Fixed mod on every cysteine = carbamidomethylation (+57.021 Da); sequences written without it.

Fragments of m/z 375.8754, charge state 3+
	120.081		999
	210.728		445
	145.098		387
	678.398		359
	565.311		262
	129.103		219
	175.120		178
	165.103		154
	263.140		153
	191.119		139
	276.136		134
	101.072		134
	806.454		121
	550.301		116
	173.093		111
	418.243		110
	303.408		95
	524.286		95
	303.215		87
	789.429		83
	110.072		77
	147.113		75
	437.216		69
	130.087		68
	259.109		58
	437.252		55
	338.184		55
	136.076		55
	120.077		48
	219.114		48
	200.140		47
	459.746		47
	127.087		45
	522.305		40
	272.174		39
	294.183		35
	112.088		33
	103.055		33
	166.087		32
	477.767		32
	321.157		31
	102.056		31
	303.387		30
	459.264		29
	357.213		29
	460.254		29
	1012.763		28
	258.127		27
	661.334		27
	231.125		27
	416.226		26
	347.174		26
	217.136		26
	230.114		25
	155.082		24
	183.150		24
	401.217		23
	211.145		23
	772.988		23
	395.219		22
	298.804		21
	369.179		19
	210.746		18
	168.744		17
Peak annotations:
F immonium: 120.081
a2: 145.098
y5: 678.398
y4: 565.311
y1-18: 129.103
int. AF-28: 191.119
int. FQ: 276.136
Q immonium: 101.072
y6: 806.454
b2: 173.093
y3: 418.243
y2: 303.215
y6-17: 789.429
y1: 147.113
y1-17: 130.087
int. AF: 219.114
R-17 immonium: 112.088
int. AFQL: 460.254
int. AFQ: 347.174
b2-18: 155.082
y3-17: 401.217
y6-17^2: 395.219
Plausible peptides:
1. TAFQLFDRK: 99%
PTMs: none
Formula: C52H80N14O14
Calculated monoisotopic mass: 1124.5978 Da
Precursor mass error: +5.8 ppm
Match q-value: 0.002
Precursor neutral mass: 1124.604 Da
Stretches of unproven order: T1-A2

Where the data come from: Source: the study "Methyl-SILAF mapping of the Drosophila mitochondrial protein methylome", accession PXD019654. Species: Drosophila melanogaster. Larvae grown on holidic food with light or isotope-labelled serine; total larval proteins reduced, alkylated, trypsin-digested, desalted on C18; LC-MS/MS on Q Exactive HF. Proteins were proteolysed with trypsin. These are HCD spectra.